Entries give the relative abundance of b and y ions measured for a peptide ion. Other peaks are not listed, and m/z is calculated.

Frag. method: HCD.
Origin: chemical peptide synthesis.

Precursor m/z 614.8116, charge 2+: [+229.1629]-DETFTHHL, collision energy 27
269.161 100 y2
345.197 7 b1
406.220 13 y3
474.240 5 b2
480.735 23 b6^2
507.267 3 y4
549.264 92 b7^2
575.287 4 b3
654.336 2 y5
722.356 10 b4
755.383 2 y6
823.404 29 b5
960.462 68 b6

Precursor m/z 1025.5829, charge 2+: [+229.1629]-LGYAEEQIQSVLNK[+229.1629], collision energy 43
343.254 86 b1
376.276 79 y1
400.276 100 b2
490.319 73 y2
563.339 87 b3
603.403 54 y3
634.376 58 b4
702.471 16 y4
763.419 64 b5
789.503 22 y5
892.461 57 b6
917.562 13 y6
1020.520 62 b7
1030.646 5 y7
1133.604 20 b8
1158.704 2 y8
1261.663 12 b9
1287.747 2 y9
1348.695 6 b10

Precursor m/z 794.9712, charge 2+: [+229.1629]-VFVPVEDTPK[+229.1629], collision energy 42
329.239 100 b1
376.276 27 y1
473.328 63 y2
476.307 100 b2
574.376 21 y3
575.375 28 b3
689.403 4 y4
771.497 1 b5
818.446 4 y5
917.514 1 y6
1014.567 8 y7
1015.566 2 b7

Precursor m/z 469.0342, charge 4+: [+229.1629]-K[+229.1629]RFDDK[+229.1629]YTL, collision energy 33
132.102 23 y1
233.150 30 y2
335.880 96 b4^3
374.222 100 b5^3
493.308 18 b6^3
503.316 6 b4^2
547.662 56 b7^3
560.829 12 b5^2
581.345 28 b8^3
753.471 16 y4
868.498 21 y5

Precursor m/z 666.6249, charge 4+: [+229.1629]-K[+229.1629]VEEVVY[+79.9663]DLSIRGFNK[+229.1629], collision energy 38
294.218 14 b1^2
343.752 11 b2^2
376.276 20 y1
408.273 20 b3^2
425.758 11 y5^2
472.794 46 b4^2
482.301 13 y6^2
490.319 9 y2
522.329 39 b5^2
525.817 13 y7^2
571.863 30 b6^2
582.359 100 y8^2
637.387 7 y3
639.872 4 y9^2
657.364 7 b12^3
693.378 12 b7^2
694.409 27 y4
750.891 76 b8^2
761.387 9 y10^2
763.408 4 b15^3
807.433 13 b9^2
850.949 3 b10^2
860.455 11 y12^2
924.977 6 y13^2
944.582 4 b4
989.498 3 y14^2
1039.032 4 y15^2
1500.775 2 b8

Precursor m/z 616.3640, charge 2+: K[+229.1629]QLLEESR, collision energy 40
175.119 81 y1
262.151 100 y2
356.750 3 b4^2
391.194 29 y3
486.324 70 b2
520.236 7 y4
599.408 66 b3
633.320 7 y5
712.492 25 b4
746.404 11 y6
841.534 28 b5
874.463 5 y7
970.577 19 b6

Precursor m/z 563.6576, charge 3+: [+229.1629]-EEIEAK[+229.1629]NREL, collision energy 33
480.295 100 y6^2
488.255 50 b2
579.842 50 b6^2
601.359 75 y8^2
730.382 50 b4

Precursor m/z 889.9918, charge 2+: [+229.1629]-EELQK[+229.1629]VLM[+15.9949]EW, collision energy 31
205.097 3 y1
359.213 17 b1
481.175 5 y3
488.255 23 b2
543.832 28 b5^2
593.366 67 b6^2
601.339 16 b3
649.908 100 b7^2
723.426 37 b8^2
729.398 18 b4
787.947 52 b9^2
1050.586 5 y6
1086.656 15 b5
1185.724 22 b6
1298.808 12 b7
1420.771 7 y9

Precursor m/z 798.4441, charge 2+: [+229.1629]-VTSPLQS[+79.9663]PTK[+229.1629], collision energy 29
329.239 41 b1
376.276 29 y1
430.286 22 b2
477.323 4 y2
517.318 44 b3
540.289 3 y7^2
574.376 100 y3
727.455 29 b5
855.514 13 b6
1079.570 4 y7
1267.650 3 y9

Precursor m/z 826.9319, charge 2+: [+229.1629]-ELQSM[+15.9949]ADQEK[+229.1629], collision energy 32
359.213 70 b1
376.276 50 y1
472.297 50 b2
505.318 20 y2
600.355 50 b3
633.377 100 y3
687.387 20 b4
748.404 20 y4
819.441 50 y5
1020.487 20 b7
1053.508 10 y7